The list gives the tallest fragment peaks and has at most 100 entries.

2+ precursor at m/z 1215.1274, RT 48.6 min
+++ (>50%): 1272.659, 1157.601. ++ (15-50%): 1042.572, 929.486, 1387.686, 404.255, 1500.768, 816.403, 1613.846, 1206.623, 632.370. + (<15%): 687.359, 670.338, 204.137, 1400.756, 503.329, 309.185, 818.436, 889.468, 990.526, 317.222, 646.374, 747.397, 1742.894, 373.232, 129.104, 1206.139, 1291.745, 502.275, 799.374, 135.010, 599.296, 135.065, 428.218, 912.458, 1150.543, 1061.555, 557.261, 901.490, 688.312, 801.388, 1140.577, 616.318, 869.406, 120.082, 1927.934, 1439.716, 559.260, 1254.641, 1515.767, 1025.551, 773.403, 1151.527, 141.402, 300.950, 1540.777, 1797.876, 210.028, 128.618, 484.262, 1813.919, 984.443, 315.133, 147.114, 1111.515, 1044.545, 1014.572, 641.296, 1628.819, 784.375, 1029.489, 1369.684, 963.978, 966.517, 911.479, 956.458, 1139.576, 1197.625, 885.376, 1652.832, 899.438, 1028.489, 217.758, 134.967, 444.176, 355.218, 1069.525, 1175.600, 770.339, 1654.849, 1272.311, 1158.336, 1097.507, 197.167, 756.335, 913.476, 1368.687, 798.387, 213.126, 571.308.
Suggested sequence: KMIENAEIIDPNATAADEVSLGK - near certain
Formula: C103H173N27O38S; Explained intensity: 79%; Bond coverage: 20 of 22; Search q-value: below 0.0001; Precursor neutral mass: 2428.240 Da
Matched peaks:
m/z 129.104: y1-H2O
m/z 147.114: y1
m/z 204.137: y2
m/z 315.133: int. ENA
m/z 317.222: y3
m/z 355.218: b3-H2O
m/z 373.232: b3
m/z 404.255: y4
m/z 428.218: int. IENA
m/z 444.176: int. ENAE
m/z 484.262: b4-H2O
m/z 502.275: b4
m/z 503.329: y5
m/z 599.296: b5-NH3
m/z 616.318: b5
m/z 632.370: y6
m/z 670.338: b6-NH3
m/z 687.359: b6
m/z 747.397: y7
m/z 798.387: b7-H2O
m/z 799.374: b7-NH3
m/z 816.403: b7
m/z 818.436: y8
m/z 889.468: y9
m/z 899.438: b17++
m/z 901.490: a8
m/z 911.479: b8-H2O
m/z 912.458: b8-NH3
m/z 929.486: b8
m/z 963.978: b18++
m/z 990.526: y10
m/z 1014.572: a9
m/z 1025.551: b9-NH3
m/z 1042.572: b9
m/z 1044.545: y11-NH3
m/z 1061.555: y11
m/z 1139.576: b10-H2O
m/z 1140.577: b10-NH3
m/z 1157.601: b10
m/z 1175.600: y12
m/z 1206.139: precursor-H2O++
m/z 1206.623: precursor-NH3++
m/z 1254.641: b11
m/z 1272.659: y13
m/z 1368.687: b12
m/z 1369.684: y14-H2O
m/z 1387.686: y14
m/z 1439.716: b13
m/z 1500.768: y15
m/z 1540.777: b14
m/z 1613.846: y16
m/z 1742.894: y17
m/z 1797.876: b17
m/z 1813.919: y18

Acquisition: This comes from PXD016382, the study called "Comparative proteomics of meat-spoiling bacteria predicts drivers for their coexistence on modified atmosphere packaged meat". Sample details: material: bacterial cells; medium: meat simulation medium; time: exponential growth phase. Digestion protease: trypsin. Recorded with HCD fragmentation (instrument: Q Exactive HF-X).